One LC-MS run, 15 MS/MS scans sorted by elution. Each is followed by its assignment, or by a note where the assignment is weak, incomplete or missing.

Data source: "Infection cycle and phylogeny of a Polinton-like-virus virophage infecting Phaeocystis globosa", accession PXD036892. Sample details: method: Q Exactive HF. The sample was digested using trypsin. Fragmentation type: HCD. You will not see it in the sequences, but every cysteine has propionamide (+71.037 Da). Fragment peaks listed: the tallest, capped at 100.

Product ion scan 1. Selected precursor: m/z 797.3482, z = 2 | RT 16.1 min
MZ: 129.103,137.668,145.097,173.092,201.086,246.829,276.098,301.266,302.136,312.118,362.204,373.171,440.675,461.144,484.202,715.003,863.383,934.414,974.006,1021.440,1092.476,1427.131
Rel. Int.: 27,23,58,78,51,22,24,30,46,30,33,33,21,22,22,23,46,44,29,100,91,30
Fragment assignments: nothing assigned
Rank 1: not identified

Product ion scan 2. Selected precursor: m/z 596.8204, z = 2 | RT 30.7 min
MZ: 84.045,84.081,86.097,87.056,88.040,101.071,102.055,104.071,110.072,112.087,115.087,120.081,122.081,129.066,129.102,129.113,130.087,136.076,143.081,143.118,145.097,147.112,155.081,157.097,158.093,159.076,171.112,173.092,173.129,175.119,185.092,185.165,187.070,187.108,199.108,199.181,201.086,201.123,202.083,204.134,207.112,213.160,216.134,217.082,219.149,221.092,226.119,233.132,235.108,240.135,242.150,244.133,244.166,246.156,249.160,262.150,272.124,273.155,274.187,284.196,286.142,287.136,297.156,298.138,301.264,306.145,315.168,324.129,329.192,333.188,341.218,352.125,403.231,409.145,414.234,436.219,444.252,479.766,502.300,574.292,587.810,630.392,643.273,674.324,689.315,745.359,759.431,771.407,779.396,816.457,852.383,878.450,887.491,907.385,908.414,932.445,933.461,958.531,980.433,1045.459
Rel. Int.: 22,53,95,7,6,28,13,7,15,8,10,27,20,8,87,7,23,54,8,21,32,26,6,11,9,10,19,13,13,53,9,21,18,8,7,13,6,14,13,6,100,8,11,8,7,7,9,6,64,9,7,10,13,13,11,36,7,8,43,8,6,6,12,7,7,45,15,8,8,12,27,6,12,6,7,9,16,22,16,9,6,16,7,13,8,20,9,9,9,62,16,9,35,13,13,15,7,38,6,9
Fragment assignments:
y1 175.119
y2 274.187
y3 403.231
y4 502.300
y5 630.392
y6 759.431
y7 816.457
y8 887.491
y8^2 444.252
y9 958.531
y9^2 479.766
b2 235.108
b3 306.145
y1-NH3 158.093
a2 207.112
prec-H2O^2 587.810
internal GEK-H2O 297.156
internal GEK 315.168
internal GEKV 414.234
imm. E-H2O 84.045
imm. K-NH3 84.081
imm. E 102.055
imm. R-NH3 112.087
imm. F 120.081
imm. R 129.113
Rank 1: SFAAGEKVEVR [firm]

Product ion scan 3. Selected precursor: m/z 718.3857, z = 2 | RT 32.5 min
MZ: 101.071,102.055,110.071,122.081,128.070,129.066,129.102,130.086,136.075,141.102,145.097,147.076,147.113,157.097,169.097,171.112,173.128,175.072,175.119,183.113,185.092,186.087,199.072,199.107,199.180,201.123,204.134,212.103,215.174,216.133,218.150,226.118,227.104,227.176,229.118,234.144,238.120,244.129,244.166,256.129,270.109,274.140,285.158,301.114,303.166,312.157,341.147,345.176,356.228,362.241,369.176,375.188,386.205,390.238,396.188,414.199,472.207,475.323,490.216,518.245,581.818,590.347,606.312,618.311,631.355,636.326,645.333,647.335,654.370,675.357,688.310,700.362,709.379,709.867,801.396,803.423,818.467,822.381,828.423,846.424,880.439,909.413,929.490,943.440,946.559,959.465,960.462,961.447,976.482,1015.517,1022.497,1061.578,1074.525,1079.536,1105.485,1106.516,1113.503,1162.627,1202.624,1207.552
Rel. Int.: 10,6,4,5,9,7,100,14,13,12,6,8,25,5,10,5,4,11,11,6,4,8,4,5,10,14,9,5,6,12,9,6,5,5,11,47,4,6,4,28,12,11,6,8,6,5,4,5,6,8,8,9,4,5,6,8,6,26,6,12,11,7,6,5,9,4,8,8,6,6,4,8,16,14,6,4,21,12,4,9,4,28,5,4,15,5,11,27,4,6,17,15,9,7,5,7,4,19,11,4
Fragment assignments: nothing assigned
Rank 1: not identified

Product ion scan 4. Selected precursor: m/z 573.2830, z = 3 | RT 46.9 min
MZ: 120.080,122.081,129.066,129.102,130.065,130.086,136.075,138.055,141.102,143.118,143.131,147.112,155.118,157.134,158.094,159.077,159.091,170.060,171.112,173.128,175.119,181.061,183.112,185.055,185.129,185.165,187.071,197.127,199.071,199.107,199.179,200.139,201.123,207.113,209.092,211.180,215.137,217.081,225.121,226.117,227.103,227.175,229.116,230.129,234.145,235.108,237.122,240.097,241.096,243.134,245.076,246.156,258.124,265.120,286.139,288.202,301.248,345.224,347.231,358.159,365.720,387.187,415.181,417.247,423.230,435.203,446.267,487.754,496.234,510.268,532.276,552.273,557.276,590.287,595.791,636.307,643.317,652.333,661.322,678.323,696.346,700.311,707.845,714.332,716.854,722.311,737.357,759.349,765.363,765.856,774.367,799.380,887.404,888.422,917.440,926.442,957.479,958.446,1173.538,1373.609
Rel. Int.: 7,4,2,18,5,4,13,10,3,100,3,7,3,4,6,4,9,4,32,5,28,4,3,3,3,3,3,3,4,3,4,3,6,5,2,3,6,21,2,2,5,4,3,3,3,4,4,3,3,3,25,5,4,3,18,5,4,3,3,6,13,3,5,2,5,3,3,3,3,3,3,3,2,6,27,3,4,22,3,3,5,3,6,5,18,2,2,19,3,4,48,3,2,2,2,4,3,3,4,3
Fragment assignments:
y1 175.119
y2 246.156
y3 345.224
y4 446.267
y6^2 365.720
y7^2 423.230
y8^2 487.754
y9^2 552.273
y10^2 595.791
y11^2 652.333
y12^2 716.854
y13^2 774.367
b2 171.112
b3 286.139
b4 415.181
b12 1373.609
y1-NH3 158.094
y8-NH3 957.479
y10-NH3 1173.538
y12-H2O^2 707.845
y13-H2O^2 765.363
y13-NH3^2 765.856
a2 143.118
a4 387.187
internal LS-CO 173.128
internal LS-H2O 183.112
internal SE-H2O 199.071
internal LS 201.123
internal EL-CO 215.137
internal SE 217.081
internal EL-H2O 225.121
internal LD 229.116
internal EL 243.134
internal DE 245.076
internal LDE 358.159
Rank 1: GLDELSEEDRQTVAR [firm]

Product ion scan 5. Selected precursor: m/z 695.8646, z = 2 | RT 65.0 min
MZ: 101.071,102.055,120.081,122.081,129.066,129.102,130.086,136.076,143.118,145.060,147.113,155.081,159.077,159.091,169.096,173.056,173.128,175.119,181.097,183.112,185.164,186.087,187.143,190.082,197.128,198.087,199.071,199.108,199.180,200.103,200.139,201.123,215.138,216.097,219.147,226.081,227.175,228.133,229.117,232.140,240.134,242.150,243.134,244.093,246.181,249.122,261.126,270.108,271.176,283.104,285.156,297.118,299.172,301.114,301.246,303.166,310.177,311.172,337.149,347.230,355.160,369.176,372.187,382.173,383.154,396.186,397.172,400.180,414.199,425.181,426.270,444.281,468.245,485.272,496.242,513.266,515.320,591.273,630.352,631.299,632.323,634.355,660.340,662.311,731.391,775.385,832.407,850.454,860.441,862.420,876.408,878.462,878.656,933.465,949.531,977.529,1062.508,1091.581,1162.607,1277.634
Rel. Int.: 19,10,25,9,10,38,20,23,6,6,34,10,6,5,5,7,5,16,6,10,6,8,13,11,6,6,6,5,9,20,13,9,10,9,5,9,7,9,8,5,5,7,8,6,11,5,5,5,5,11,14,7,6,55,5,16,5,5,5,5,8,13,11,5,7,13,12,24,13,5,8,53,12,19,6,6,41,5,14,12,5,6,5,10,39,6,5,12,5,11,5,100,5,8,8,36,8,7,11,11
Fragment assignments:
y1 147.113
y2 246.181
y3 347.230
y4 444.281
y5 515.320
y6 630.352
y7 731.391
y8 878.462
y9 977.529
y11 1162.607
y12 1277.634
b2 229.117
b4 414.199
b5 513.266
b6 660.340
b8 876.408
y1-H2O 129.102
y1-NH3 130.086
y4-H2O 426.270
y8-H2O 860.441
b4-H2O 396.186
b4-NH3 397.172
b5-NH3 496.242
a2 201.123
a5 485.272
internal N[Deamidated]G-CO 145.060
internal AP 169.096
internal N[Deamidated]G 173.056
internal PT-H2O 181.097
internal GQ 186.087
internal PT 199.108
internal QV-CO 200.139
internal QV 228.133
internal FT 249.122
internal GQV 285.156
internal N[Deamidated]GQ 301.114
internal N[Deamidated]GQV 400.180
imm. Q 101.071
imm. F 120.081
Rank 1: LN[Deamidated]GQVFTDAPTVK [firm]

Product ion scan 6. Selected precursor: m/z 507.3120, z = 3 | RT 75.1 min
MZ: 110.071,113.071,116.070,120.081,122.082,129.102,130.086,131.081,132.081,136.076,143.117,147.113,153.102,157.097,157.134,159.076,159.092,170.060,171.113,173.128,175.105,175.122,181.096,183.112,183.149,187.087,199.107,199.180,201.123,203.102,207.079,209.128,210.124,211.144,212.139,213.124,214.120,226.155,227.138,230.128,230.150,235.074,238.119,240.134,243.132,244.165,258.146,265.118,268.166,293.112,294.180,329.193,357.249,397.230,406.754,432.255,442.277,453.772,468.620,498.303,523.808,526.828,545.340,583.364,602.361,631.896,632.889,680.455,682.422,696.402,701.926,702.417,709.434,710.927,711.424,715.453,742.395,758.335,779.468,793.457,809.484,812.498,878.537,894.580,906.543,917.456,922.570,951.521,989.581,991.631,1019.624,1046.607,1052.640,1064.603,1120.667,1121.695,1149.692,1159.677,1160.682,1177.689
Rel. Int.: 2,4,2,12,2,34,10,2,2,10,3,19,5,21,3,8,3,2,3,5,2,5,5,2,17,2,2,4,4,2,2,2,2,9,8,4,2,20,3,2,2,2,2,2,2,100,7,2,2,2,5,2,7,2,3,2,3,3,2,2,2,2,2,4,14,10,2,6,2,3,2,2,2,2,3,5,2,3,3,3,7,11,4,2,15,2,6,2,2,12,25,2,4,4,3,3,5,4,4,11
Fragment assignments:
y1 147.113
y2 244.165
y3 357.249
y9 1052.640
y9^2 526.828
y10^2 583.364
y11^2 631.896
y12^2 682.422
y13^2 710.927
b2 157.097
b3 258.146
y1-NH3 130.086
y2-H2O 226.155
y2-NH3 227.138
y13-H2O^2 701.926
y13-NH3^2 702.417
b3-H2O 240.134
a2 129.102
a3 230.150
y13^2+i 711.424
Rank 1: VGTPLAERP[Oxidation]LIIPK [fair]

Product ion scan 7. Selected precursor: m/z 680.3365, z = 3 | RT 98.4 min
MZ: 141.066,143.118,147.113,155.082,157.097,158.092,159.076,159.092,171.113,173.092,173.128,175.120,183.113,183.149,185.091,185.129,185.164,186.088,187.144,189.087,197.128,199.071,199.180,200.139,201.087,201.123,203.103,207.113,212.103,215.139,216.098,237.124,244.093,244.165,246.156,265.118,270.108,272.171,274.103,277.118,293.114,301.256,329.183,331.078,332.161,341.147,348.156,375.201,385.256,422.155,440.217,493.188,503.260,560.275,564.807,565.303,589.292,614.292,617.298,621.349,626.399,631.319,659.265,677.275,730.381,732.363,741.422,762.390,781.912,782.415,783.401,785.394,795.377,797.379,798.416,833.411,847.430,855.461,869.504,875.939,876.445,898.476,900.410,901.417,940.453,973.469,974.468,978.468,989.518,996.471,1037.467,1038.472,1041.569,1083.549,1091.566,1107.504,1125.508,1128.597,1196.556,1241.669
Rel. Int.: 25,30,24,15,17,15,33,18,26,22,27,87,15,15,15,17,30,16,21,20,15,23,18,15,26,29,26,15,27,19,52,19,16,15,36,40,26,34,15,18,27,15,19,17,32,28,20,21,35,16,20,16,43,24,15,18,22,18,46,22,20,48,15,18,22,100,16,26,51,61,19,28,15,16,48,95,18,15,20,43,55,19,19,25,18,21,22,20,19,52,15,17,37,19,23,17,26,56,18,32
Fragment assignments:
y1 175.120
y3 385.256
y5 626.399
y6 741.422
y7 869.504
y9 1041.569
y10 1128.597
y10^2 564.807
y11 1241.669
y11^2 621.349
y14^2 781.912
y15^2 847.430
y16^2 875.939
y17^2 940.453
b2 159.076
y1-NH3 158.092
b2-H2O 141.066
b3-H2O 270.108
internal SEG 274.103
y10^2+i 565.303
y14^2+i 782.415
y16^2+i 876.445
Rank 1: ASEGMSSFLSGDKDQLPLR picked at isotope +1 [firm]

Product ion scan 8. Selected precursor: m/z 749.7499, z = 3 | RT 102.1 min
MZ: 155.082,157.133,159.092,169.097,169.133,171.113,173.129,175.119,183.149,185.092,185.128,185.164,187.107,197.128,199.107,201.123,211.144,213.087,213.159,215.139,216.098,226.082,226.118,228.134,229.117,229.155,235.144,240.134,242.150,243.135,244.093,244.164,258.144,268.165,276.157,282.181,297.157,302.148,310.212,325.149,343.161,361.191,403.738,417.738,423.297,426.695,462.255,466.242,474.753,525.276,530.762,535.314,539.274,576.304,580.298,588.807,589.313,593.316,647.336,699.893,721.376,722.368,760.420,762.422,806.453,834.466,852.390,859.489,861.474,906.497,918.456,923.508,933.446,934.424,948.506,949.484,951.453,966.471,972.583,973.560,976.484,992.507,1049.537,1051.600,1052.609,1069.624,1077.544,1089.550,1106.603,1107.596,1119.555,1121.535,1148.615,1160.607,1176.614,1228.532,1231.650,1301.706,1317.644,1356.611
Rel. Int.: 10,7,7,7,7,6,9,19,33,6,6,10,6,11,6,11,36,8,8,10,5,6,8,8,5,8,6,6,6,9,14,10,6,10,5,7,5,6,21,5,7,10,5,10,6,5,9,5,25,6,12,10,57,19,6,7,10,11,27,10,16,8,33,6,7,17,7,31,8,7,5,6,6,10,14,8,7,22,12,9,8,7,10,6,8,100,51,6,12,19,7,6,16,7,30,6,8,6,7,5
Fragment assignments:
y2 276.157
y4 462.255
y5 576.304
y6 647.336
y7 760.420
y8 859.489
y9 972.583
y10 1069.624
y10^2 535.314
b5 593.316
b5^2 297.157
b6 721.376
b6^2 361.191
b7 834.466
b7^2 417.738
b8 948.506
b8^2 474.753
b9 1077.544
b9^2 539.274
b10 1176.614
b10^2 588.807
y2-H2O 258.144
y10-H2O 1051.600
y10-NH3 1052.609
b8-NH3^2 466.242
b9-NH3^2 530.762
b10-NH3^2 580.298
a10 1148.615
internal LA-CO 157.133
internal SV-H2O 169.097
internal VP-CO 169.133
internal PL-CO 183.149
internal LA 185.128
internal LV-CO 185.164
internal SV 187.107
internal VP 197.128
internal EV-CO 201.123
internal PL 211.144
internal LV 213.159
internal IE-CO 215.139
internal NE-CO 216.098
internal NE-H2O 226.082
internal LN 228.134
internal EV 229.117
internal QL 242.150
internal IE 243.135
internal NE 244.093
internal VPL 310.212
internal NEV-H2O 325.149
internal NEV 343.161
internal PLVL 423.297
b10^2+i 589.313
Rank 1: GHRIEQLNEVPLVLANSVEK picked at isotope +2 [firm]

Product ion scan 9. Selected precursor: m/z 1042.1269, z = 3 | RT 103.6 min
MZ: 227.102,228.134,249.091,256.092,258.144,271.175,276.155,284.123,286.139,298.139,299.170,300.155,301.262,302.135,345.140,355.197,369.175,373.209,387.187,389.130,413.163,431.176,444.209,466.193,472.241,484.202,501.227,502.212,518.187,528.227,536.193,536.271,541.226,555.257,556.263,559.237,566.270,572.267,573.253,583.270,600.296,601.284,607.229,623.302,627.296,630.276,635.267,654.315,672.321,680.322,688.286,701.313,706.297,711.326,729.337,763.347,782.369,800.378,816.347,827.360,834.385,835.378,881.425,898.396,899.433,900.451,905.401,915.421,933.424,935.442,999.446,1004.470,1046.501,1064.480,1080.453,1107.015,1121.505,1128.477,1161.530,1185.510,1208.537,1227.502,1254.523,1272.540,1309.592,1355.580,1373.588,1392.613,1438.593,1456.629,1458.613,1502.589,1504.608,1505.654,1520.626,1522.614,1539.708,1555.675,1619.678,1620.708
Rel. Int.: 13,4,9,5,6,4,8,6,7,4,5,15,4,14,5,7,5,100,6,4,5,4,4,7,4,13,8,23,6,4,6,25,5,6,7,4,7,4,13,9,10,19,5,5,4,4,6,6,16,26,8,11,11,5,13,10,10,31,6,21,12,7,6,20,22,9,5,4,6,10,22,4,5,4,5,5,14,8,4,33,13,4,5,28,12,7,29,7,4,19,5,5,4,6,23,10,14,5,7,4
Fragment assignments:
y2 276.155
y3 373.209
y4 536.271
y7 827.360
y8 898.396
y9 999.446
y10 1128.477
y11 1185.510
y12 1272.540
y13 1373.588
y14 1520.626
y15 1619.678
b3 300.155
b4 387.187
b5 502.212
b6 601.284
b7 672.321
b8 729.337
b9 800.378
b10 899.433
b11 1046.501
b12 1161.530
b16 1505.654
y2-H2O 258.144
y3-H2O 355.197
y12-H2O 1254.523
y13-H2O 1355.580
y14-CH4SO 1456.629
b4-H2O 369.175
b5-H2O 484.202
b6-H2O 583.270
b7-H2O 654.315
b8-H2O 711.326
b9-H2O 782.369
b10-H2O 881.425
internal PE 227.102
internal VAG 228.134
internal M[Oxidation]T 249.091
internal VSD-H2O 284.123
internal DVA 286.139
internal VAGA 299.170
internal VSD 302.135
internal GTDA 345.140
internal DGTD 389.130
internal EVSD 431.176
Rank 1: AEVSDVAGAVFDGTDAVM[Oxidation]TSGETAM[Dioxidation]GAYPEK [good]

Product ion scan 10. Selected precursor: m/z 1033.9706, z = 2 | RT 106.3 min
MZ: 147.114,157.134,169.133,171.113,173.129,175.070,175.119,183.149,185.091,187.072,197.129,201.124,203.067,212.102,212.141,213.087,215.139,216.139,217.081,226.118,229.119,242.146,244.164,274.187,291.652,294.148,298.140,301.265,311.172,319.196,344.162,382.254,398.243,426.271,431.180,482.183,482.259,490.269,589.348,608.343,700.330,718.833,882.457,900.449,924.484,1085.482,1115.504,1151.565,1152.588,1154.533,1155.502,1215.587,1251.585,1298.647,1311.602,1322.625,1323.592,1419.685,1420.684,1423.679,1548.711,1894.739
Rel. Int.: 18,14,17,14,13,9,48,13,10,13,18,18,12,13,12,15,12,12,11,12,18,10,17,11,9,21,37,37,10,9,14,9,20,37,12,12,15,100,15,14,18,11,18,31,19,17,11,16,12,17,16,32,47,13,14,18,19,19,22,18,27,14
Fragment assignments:
y1 147.114
y3 319.196
y4 482.259
y6 700.330
y8 900.449
y11 1215.587
y13 1419.685
y14 1548.711
b2 203.067
b4 431.180
y2-NH3 201.124
b3-H2O 298.140
a2 175.070
y13+i 1420.684
Rank 1: DSLDSEGFTDVSIM[Oxidation]AYTAK picked at isotope +1 [firm]

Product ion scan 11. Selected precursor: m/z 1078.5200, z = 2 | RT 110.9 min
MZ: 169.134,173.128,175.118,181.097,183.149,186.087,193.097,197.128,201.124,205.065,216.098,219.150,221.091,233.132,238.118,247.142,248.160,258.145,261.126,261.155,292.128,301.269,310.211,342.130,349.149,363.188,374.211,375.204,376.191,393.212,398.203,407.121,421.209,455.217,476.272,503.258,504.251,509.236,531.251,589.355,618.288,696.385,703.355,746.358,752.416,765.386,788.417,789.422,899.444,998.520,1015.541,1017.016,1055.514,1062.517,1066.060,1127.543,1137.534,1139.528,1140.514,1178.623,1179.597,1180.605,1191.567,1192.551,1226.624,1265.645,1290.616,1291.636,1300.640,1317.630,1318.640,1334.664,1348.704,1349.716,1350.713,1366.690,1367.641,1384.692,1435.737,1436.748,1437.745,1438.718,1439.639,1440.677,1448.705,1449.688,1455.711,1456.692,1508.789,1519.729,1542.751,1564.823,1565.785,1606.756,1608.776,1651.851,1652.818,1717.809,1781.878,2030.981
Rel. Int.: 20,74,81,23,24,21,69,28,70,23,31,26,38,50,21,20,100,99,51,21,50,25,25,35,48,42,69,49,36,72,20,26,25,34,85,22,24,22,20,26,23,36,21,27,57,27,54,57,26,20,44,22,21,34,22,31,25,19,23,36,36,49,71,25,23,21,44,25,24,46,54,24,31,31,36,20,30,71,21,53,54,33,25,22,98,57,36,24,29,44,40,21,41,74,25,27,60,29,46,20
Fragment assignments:
y2 248.160
y3 363.188
y4 476.272
y5 589.355
y6 752.416
y7 899.444
y8 1062.517
y9 1191.567
y10 1290.616
y12 1448.705
y13 1519.729
y14 1606.756
y8-CH4SO 998.520
y10-CH4SO 1226.624
y12-CH4SO 1384.692
b5-NH3 531.251
b6-NH3 618.288
a2 201.124
a3 258.145
internal SAG 216.098
internal YVSA 421.209
Rank 1: N[Deamidated]LGYVSAGTVEYM[Oxidation]YILDTK picked at isotope +2 [good]

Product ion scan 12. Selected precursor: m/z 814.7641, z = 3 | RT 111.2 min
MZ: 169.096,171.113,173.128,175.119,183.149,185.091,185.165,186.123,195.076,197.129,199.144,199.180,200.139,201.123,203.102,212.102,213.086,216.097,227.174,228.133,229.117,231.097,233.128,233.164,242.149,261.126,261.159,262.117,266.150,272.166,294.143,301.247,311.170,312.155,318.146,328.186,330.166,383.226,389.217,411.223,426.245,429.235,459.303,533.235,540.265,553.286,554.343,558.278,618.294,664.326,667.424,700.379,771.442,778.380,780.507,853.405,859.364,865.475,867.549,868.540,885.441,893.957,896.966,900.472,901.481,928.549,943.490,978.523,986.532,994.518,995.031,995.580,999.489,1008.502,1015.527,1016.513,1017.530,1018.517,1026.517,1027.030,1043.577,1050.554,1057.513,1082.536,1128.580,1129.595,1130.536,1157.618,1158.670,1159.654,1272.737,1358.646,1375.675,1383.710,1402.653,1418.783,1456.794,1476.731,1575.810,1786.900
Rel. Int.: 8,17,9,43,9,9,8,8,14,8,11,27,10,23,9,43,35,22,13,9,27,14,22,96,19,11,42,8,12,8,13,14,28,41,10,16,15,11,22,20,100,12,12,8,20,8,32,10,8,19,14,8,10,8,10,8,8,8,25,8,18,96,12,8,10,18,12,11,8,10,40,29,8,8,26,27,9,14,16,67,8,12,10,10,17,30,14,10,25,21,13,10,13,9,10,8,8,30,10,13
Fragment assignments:
y1 175.119
y4 426.245
y5 554.343
y6 667.424
y7 780.507
y8 867.549
y10 1158.670
y12 1418.783
b2 261.159
b3 389.217
y18-H2O^2 1017.530
a2 233.164
internal PYG 318.146
internal PYGSQ 533.235
Rank 1: FLQPYGSQTM[Oxidation]LYQSLIKPGPR picked at isotope +2 [tentative] / FLQPYGSQTM[Oxidation]LYQ[Deamidated]SLIKPGPR picked at isotope +1 [speculative] / FLQPYGSQ[Deamidated]TM[Oxidation]LYQSLIKPGPR picked at isotope +1 [speculative]

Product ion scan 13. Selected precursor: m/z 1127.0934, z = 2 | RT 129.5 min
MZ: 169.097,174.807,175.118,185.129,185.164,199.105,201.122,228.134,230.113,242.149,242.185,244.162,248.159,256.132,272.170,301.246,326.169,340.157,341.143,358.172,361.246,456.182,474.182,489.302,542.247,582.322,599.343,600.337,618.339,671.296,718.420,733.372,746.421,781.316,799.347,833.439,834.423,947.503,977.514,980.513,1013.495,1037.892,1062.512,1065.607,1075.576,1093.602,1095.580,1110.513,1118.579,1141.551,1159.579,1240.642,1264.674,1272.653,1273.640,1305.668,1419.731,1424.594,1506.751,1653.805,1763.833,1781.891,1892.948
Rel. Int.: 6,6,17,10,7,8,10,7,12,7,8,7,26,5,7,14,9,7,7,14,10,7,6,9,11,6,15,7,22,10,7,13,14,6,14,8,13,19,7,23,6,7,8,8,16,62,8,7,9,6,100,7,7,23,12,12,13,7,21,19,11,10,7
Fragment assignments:
y2 248.159
y3 361.246
y4 489.302
y5 618.339
y6 733.372
y7 834.423
y8 947.503
y9 1062.512
y10 1159.579
y11 1272.653
y12 1419.731
y13 1506.751
y14 1653.805
y16 1781.891
b2 242.185
b6 599.343
b7 746.421
b8 833.439
b9 980.513
b10 1093.602
b12 1305.668
y5-H2O 600.337
y10-H2O 1141.551
y17-NH3 1892.948
b6-NH3 582.322
b10-H2O 1075.576
a7 718.420
a10 1065.607
internal TQ 230.113
internal QI 242.149
internal LPD 326.169
internal TQGA 358.172
internal TDEQ 474.182
internal PDLTD 542.247
Rank 1: KLTQGAFSFLPDLTDEQITK picked at isotope +1 [firm]

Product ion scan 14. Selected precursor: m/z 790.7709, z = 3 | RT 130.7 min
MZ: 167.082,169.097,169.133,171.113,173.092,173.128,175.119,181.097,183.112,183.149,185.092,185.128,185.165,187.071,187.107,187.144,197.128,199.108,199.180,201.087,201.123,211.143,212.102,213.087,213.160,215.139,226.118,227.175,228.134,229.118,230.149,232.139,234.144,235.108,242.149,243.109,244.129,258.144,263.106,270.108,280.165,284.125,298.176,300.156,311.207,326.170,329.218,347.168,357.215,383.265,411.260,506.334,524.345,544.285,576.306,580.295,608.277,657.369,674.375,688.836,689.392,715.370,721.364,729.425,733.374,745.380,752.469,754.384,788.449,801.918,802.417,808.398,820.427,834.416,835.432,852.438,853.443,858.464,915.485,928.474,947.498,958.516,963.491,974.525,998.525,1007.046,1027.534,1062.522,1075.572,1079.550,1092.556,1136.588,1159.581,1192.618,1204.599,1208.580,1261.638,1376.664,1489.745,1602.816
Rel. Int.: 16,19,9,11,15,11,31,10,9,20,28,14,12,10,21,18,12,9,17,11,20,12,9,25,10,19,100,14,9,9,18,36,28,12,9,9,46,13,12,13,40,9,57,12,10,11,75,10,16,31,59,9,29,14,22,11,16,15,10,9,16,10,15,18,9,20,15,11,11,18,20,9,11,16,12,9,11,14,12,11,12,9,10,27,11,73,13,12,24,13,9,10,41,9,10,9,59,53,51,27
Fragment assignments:
y1 175.119
y2 232.139
y3 347.168
y5 576.306
y6 689.392
y16^2 858.464
y18^2 958.516
y19^2 1007.046
b2 187.107
b3 244.129
b4 357.215
y19-NH3^2 998.525
b2-H2O 169.097
b3-H2O 226.118
a4 329.218
internal SGI 258.144
internal IPS-H2O 280.165
internal IPS 298.176
internal GEL 300.156
internal IPSL 411.260
Rank 1: VSGIPSLVILDGETGELITKDGR picked at isotope +1 [good]

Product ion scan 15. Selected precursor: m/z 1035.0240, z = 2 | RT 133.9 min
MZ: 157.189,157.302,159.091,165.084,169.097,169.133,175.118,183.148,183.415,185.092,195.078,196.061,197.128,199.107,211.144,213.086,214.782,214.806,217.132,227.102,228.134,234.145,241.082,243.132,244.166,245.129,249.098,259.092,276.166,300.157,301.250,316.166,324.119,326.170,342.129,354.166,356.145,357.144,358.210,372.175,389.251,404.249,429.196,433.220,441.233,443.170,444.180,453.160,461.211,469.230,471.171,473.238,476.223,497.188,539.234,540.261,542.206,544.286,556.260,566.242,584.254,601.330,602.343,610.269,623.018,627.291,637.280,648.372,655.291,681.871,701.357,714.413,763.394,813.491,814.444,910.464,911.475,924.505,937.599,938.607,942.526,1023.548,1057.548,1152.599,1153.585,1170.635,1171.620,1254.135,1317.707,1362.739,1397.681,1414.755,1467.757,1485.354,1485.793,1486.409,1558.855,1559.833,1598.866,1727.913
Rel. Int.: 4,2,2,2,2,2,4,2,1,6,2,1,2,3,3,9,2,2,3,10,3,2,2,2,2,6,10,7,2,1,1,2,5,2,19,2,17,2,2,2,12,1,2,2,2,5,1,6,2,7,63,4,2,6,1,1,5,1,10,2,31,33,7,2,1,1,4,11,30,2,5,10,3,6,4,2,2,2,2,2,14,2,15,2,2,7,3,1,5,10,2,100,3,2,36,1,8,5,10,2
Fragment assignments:
y1 175.118
y10 1170.635
y11 1317.707
y12 1414.755
y13 1485.793
y14 1598.866
y15 1727.913
b2 213.086
b3 342.129
b4 471.171
b5 584.254
b6 655.291
b2-H2O 195.078
b3-H2O 324.119
b4-H2O 453.160
b5-H2O 566.242
b6-H2O 637.280
a2 185.092
a5 556.260
internal AP 169.097
internal PE-CO 199.107
internal PF-CO 217.132
internal PE 227.102
internal EE-H2O 241.082
internal EI 243.132
internal PF 245.129
internal EE 259.092
internal APF 316.166
internal EEI-H2O 354.166
internal PEE 356.145
internal EEI 372.175
internal AEEV 429.196
internal VLP[Oxidation]D 441.233
internal PEEI 469.230
Rank 1: DPEEIAPFAEEVLP[Oxidation]DLIR [speculative]